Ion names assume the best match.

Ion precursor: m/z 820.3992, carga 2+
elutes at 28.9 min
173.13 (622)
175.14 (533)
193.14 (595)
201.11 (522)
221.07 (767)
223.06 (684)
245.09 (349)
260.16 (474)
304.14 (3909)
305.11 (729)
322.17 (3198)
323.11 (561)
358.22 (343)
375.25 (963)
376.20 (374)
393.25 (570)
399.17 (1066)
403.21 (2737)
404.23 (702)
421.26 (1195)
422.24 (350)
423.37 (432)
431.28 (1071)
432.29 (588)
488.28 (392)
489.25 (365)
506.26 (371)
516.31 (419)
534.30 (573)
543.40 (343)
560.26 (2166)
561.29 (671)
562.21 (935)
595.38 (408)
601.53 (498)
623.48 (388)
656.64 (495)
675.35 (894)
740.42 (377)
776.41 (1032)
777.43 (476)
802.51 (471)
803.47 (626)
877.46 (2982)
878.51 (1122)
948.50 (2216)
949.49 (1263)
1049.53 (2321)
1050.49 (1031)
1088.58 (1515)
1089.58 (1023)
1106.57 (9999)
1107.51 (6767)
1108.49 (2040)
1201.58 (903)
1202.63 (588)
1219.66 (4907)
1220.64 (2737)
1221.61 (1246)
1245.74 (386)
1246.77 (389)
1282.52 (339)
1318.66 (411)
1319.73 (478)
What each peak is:
  175.14 y1 +R
  431.28 y4 +GAQ
  560.26 y5 +E
  675.35 y6 +D
  776.41 y7 +T
  877.46 y8 +T
  948.50 y9 +A
  1049.53 y10 +T
  1106.57 y11 +G
  1219.66 y12 +I
  1318.66 y13 +V
  221.07 b2 +GY
  322.17 b3 +T
  421.26 b4 +V
  534.30 b5 +I
  1088.58 y11-H2O
  1201.58 y12-H2O
  304.14 b3-H2O
  403.21 b4-H2O
  516.31 b5-H2O
  1319.73 b14-H2O
  193.14 a2
  393.25 a4
  506.26 a5
  422.24 b4 13C
  561.29 y5 13C
  777.43 y7 13C
  878.51 y8 13C
  949.49 y9 13C
  1050.49 y10 13C
  1107.51 y11 13C
  1220.64 y12 13C
Best hit: GYTVIGTATTDEGAQR (0.99)
PTMs: none | Precursor mass error: -0.7 ppm | Explained intensity: 75% | Precursor neutral mass: 1638.784 Da

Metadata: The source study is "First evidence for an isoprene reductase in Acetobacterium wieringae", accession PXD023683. Conditions of this sample: organism: enrichment culture (Acetobacterium wieringae and Comamonas sp.); material: cells; medium: H2/bicarbonate minimal medium; treatment: no isoprene; time: 10 days. Proteolysis was carried out with trypsin. Setup: Orbitrap Fusion Lumos, HCD. Fragment masses are of low resolution, good to about 0.5 m/z.